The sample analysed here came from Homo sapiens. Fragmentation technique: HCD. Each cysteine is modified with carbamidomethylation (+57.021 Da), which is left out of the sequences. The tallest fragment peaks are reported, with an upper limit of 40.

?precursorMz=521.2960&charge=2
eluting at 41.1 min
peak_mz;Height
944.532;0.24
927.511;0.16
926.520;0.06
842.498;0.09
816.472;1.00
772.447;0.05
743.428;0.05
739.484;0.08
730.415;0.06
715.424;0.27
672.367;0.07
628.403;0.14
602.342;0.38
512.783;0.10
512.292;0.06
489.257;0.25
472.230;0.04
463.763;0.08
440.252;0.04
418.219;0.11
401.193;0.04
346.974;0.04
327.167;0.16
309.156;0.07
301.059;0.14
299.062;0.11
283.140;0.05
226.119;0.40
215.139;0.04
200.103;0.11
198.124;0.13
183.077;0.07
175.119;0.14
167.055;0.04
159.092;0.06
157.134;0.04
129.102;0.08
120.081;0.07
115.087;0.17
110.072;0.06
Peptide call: PQTIIAGWR, probability 99%
Calculated monoisotopic mass: 1040.5767 Da | Error: +0.7 ppm | Intensity explained: 72% | Cleavages seen: 7 of 8 | Protein match: T-complex protein 1 subunit beta (CCT2, P78371) | Location: 123-131 | Precursor neutral mass: 1040.577 Da | Stretches of unproven order: G7-W8
Ion assignments: 816.47 [y7] | 226.12 [b2] | 602.34 [y5] | 715.42 [y6] | 489.26 [y4] | 944.53 [y8] | 927.51 [y8-NH3] | 327.17 [b3] | 175.12 [y1] | 198.12 [a2] | 418.22 [y3] | 512.78 [prec-NH3++] | 463.76 [y8-H2O++] | 309.16 [b3-H2O] | 926.52 [y8-H2O] | 159.09 [W immonium] | 512.29 [prec-H2O++] | 472.23 [y4-NH3] | 215.14 [int TI] | 440.25 [b4] | 401.19 [y3-NH3]